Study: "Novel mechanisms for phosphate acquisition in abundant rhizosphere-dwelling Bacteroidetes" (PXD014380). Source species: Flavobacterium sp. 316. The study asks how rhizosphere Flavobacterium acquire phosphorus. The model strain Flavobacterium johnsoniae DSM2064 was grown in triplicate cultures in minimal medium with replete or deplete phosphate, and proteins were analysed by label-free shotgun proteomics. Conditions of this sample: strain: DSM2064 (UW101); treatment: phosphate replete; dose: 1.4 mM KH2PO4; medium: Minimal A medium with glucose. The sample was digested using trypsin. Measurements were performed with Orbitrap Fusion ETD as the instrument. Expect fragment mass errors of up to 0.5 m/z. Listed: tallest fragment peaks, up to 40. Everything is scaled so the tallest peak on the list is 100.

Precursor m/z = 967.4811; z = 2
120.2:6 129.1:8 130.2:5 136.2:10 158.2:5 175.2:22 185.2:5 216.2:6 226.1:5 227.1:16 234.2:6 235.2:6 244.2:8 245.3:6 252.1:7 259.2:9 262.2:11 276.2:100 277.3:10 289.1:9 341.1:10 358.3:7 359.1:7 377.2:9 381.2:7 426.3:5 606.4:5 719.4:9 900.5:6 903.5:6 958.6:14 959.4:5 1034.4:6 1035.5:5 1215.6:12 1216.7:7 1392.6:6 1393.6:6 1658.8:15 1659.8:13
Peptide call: SRNLAGGMIWELSQDTR (prob. 0.99)
Calculated monoisotopic mass: 1932.9476 Da
Matched intensity: 68%
Backbone bonds with an ion: 8 of 16
Measured neutral mass: 1932.948 Da
Residues the ladder does not order: S1-R2, L4-A5, G6-I9, W10-E11, S13-D15
Annotation: 276.2 = y2, 175.2 = y1, 227.1 = b2-NH3, 1658.8 = b15, 958.6 = prec-H2O 2+, 1659.8 = b15 M+1, 1215.6 = b11, 341.1 = b3-NH3, 719.4 = y6, 259.2 = y2-NH3, 244.2 = b2, 358.3 = b3, 1216.7 = b11 M+1, 900.5 = b9, 1392.6 = y12, 1034.4 = y8, 216.2 = a2, 1393.6 = y12 M+1, 226.1 = b2-H2O, 158.2 = y1-NH3, 606.4 = y5